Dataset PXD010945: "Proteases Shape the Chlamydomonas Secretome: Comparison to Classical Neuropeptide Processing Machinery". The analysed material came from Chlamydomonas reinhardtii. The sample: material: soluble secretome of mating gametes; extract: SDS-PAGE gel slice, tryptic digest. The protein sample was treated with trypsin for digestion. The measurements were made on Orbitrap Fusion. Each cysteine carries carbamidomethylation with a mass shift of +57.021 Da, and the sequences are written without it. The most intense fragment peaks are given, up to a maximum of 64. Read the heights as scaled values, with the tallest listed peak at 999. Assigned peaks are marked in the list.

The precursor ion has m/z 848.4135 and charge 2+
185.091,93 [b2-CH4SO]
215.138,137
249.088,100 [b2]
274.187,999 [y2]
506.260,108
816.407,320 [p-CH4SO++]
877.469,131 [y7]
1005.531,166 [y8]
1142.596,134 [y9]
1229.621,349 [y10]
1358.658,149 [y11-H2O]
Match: TM[Oxidation]AFSHQLVEFDVR (confidence 0.90)
Modified residues: oxidation on M2; Monoisotopic mass: 1694.8086 Da; Matched intensity: 91%; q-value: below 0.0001; Observed mass: 1694.812 Da; Order taken from the database: T1-M2, A3-F4, L8-D12, V13-R14